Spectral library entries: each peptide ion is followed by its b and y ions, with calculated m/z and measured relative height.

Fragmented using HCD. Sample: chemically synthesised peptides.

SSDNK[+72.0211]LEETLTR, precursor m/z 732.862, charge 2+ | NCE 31
175.07 | 215 b2+
175.12 | 544 y1+
389.25 | 66 y3+
404.14 | 291 b4+
490.30 | 178 y4+
604.26 | 231 b5+
619.34 | 324 y5+
717.34 | 58 b6+
748.38 | 999 y6+
861.47 | 857 y7+
1061.58 | 135 y8+
1076.47 | 39 b9+
1175.63 | 69 y9+
1290.65 | 27 y10+

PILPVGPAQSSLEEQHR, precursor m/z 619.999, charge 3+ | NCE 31
175.12 | 461 y1+
211.14 | 999 b2+
312.18 | 77 y2+
324.23 | 237 b3+
406.21 | 36 y6++
421.28 | 13 b4+
440.24 | 105 y3+
493.24 | 73 y8++
520.35 | 13 b5+
569.28 | 143 y4+
577.37 | 150 b6+
641.31 | 142 y11++
669.82 | 547 y12++
674.42 | 16 b7+
698.32 | 138 y5+
719.36 | 70 y13++
745.46 | 27 b8+
767.88 | 580 y14++
811.41 | 70 y6+
824.43 | 175 y15++
898.44 | 102 y7+
985.47 | 198 y8+
1113.53 | 48 y9+
1184.57 | 9 y10+
1281.62 | 82 y11+
1338.64 | 85 y12+

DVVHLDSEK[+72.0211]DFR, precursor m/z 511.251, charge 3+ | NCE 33
175.12 | 783 y1+
215.10 | 131 b2+
322.19 | 999 y2+
437.21 | 499 y3+
451.23 | 200 b4+
564.31 | 117 b5+
609.79 | 139 y9++
637.33 | 550 y4+
679.34 | 96 b6+
766.37 | 156 y5+
895.42 | 86 b8+
968.43 | 186 y7+
1081.52 | 286 y8+

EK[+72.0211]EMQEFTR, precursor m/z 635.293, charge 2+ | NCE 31
175.12 | 374 y1+
276.17 | 171 y2+
330.17 | 236 b2+
340.67 | 38 y5++
406.19 | 19 y6++
423.24 | 331 y3+
459.21 | 113 b3+
548.24 | 6 b8++
552.28 | 332 y4+
570.77 | 54 y8++
590.25 | 16 b4+
680.34 | 523 y5+
718.31 | 2 b5+
811.38 | 636 y6+
847.35 | 1 b6+
940.42 | 999 y7+
1140.54 | 40 y8+

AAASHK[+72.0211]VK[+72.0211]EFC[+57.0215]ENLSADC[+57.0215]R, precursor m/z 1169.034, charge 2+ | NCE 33
143.08 | 188 b2+
175.12 | 419 y1+
214.12 | 99 b3+
438.21 | 423 b5+
638.33 | 999 b6+
737.39 | 355 b7+
937.51 | 198 b8+

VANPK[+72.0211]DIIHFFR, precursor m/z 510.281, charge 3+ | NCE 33
171.11 | 518 b2+
175.12 | 161 y1+
285.16 | 59 b3+
303.66 | 133 y4++
322.19 | 134 y2+
360.20 | 49 y5++
416.75 | 44 y6++
469.26 | 364 y3+
474.26 | 134 y7++
574.32 | 190 y8++
606.31 | 535 y4+
622.84 | 999 y9++
679.86 | 33 y10++
719.40 | 325 y5+
832.48 | 304 y6+
947.51 | 734 y7+
1147.63 | 234 y8+
1244.68 | 118 y9+

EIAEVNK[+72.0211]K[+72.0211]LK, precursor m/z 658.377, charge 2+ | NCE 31
147.11 | 999 y1+
243.13 | 429 b2+
260.20 | 234 y2+
314.17 | 320 b3+
437.27 | 121 y6++
443.21 | 105 b4+
460.31 | 295 y3+
537.31 | 36 y8++
585.32 | 286 b9++
660.43 | 176 y4+
774.47 | 615 y5+
856.44 | 189 b7+
873.54 | 662 y6+
1002.58 | 247 y7+
1073.62 | 798 y8+

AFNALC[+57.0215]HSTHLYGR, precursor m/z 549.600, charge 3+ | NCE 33
175.12 | 313 y1+
219.11 | 416 b2+
232.14 | 220 y2+
323.18 | 109 y5++
333.16 | 367 b3+
395.20 | 453 y3+
404.19 | 130 b4+
417.22 | 58 y7++
485.75 | 511 y8++
508.29 | 414 y4+
565.76 | 694 y9++
622.30 | 605 y10++
645.35 | 291 y5+
657.82 | 605 y11++
714.84 | 999 y12++
746.39 | 327 y6+
788.38 | 95 y13++
833.43 | 853 y7+
970.49 | 659 y8+
1130.52 | 482 y9+
1243.60 | 75 y10+